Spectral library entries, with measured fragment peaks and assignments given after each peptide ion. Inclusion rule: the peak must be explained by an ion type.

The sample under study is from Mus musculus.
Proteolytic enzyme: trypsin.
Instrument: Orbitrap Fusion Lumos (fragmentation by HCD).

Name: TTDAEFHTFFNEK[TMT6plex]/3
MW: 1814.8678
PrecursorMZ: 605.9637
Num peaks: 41
120.0807 47 Imm-F
159.0763 20 internal DA-28
175.1076 62 a2
185.0919 20 b2-18
187.0712 19 internal DA
201.0870 6 internal AE
203.1026 21 b2
217.0818 10 internal TD
221.1033 7 internal HT-18
221.1284 10 internal TF-28
230.1700 49 whole tag
239.1138 24 internal HT
249.1233 8 internal TF
257.1397 13 internal FH-28
285.1346 33 internal FH
288.1190 7 internal TDA
300.1190 12 b3-18
316.1139 25 internal DAE
318.1299 6 b3
368.1715 14 internal FHT-18
376.2757 65 y1
386.1823 13 internal FHT
414.1772 8 internal EFH
485.2154 5 internal AEFH
487.3082 10 y2-18
505.3184 48 y2
567.3005 25 y7-18^2
576.3059 10 y7^2
602.3349 13 y3-17
619.3611 77 y3
640.8347 8 y8-18^2
749.4036 11 y4-17
766.4293 88 y4
802.3413 9 b7
896.4705 9 y5-17
913.4974 86 y5
996.5345 14 y6-18
997.5206 13 y6-17
1014.5447 100 y6
1133.5951 8 y7-18
1151.6021 20 y7
Assignment confidence: 0.99

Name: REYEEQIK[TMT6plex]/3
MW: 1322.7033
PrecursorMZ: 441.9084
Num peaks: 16
136.0755 14 Imm-Y
230.1698 36 whole tag
269.1238 6 b2-17
286.1507 12 b2
376.2755 100 y1
421.2193 17 a3
449.2140 15 b3
489.3594 25 y2
550.2614 14 a4
561.2316 4 b4-17
578.2563 25 b4
600.3901 6 y3-17
679.3048 13 a5
707.2993 14 b5
807.3638 6 a6
835.3560 4 b6
Assignment confidence: 0.99